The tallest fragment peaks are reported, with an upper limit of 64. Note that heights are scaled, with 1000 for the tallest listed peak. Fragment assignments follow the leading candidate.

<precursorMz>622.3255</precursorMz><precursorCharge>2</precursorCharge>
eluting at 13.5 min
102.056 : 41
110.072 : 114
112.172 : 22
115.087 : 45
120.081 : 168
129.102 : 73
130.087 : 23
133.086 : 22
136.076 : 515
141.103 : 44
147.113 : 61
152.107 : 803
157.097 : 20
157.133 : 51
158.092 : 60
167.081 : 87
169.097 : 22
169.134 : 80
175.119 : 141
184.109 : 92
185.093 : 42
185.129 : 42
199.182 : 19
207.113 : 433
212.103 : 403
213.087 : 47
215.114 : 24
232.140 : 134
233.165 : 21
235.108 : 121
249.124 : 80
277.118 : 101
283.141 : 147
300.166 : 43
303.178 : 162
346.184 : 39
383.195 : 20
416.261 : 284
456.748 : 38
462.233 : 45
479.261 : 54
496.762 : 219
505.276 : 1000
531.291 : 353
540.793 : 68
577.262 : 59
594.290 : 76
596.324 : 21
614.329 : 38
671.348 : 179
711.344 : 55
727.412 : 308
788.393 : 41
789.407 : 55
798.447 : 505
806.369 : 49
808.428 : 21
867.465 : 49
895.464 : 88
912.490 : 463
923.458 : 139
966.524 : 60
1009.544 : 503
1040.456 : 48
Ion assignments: 175.119 y1, 232.140 y2, 303.178 y3, 416.261 y4, 531.291 y5, 727.412 y6, 798.447 y7, 912.490 y8, 456.748 y8++, 1009.544 y9, 505.276 y9++, 540.793 y10++, 235.108 b2, 158.092 y1-NH3, 215.114 y2-NH3, 895.464 y8-NH3, 496.762 y9-NH3++, 923.458 b8-H2O, 462.233 b8-H2O++, 207.113 a2, 141.103 int(AP-CO), 157.133 int(LA-CO), 169.097 int(AP), 184.109 int(PN-CO), 185.129 int(LA), 212.103 int(PN), 283.141 int(APN), 383.195 int(AK[Crotonyl]D), 479.261 int(PNAK[Crotonyl]), 594.290 int(PNAK[Crotonyl]D), 136.076 imm. Y
Best candidate: YAPNAK[Crotonyl]DLAGR
Probability: 0.99
Alternative assignments: none
Modifications: crotonylation on K6; Elemental formula: C55H86N16O17; Calculated monoisotopic mass: 1242.6357 Da; Precursor error: +0.6 ppm; Taxon: Escherichia coli; Precursor neutral mass: 1242.636 Da

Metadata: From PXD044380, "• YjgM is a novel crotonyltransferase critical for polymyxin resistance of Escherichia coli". Species sampled: Escherichia coli. Experimental condition: material: whole-cell protein; genotype: wild type; extract: crotonyl-lysine peptide enrichment. The proteins were cleaved with trypsin. Peptides were fragmented with HCD and the spectra were recorded on Q Exactive.